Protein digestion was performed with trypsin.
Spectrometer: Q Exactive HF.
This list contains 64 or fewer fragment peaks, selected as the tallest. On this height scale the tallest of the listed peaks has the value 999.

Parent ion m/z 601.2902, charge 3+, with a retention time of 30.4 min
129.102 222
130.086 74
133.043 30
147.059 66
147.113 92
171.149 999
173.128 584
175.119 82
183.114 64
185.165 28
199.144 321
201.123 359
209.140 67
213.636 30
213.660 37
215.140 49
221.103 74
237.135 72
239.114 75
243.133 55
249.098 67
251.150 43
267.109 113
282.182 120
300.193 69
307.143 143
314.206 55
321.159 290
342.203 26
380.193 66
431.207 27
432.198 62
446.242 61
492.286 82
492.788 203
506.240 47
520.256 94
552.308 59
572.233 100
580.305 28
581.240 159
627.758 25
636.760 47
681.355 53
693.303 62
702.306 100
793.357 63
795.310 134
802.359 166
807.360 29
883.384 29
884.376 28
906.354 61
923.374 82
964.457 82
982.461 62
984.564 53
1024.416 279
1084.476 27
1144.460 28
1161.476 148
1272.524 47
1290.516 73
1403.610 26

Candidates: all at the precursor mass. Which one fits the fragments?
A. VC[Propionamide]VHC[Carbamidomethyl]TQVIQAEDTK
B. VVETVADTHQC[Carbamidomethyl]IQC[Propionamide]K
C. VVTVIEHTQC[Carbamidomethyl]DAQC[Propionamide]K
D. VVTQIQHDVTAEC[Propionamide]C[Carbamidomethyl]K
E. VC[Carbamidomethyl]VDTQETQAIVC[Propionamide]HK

C.

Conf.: probable
What each peak is: y1 = 147.113 | y2 = 321.159 | y4 = 520.256 | y6 = 795.310 | y7 = 923.374 | y8 = 1024.416 | y9 = 1161.476 | y9++ = 581.240 | y10 = 1290.516 | y11 = 1403.610 | y11++ = 702.306 | y13++ = 802.359 | b2 = 199.144 | b3 = 300.193 | y1-H2O = 129.102 | y1-NH3 = 130.086 | y3-H2O = 431.207 | y3-NH3 = 432.198 | y7-NH3 = 906.354 | y9-NH3 = 1144.460 | y9-H2O++ = 572.233 | y10-H2O = 1272.524 | y10-H2O++ = 636.760 | y11-H2O++ = 693.303 | y13-H2O++ = 793.357 | b3-H2O = 282.182 | a2 = 171.149 | int(VT-CO) = 173.128 | int(VT-H2O) = 183.114 | int(VT) = 201.123 | int(IE-CO) = 215.140 | int(HT-H2O) = 221.103 | int(HT) = 239.114 | int(IE) = 243.133 | int(EH-H2O) = 249.098 | int(EH) = 267.109 | int(TVI) = 314.206 | int(VIE) = 342.203 | int(IEH) = 380.193 | imm(C(cam)) = 133.043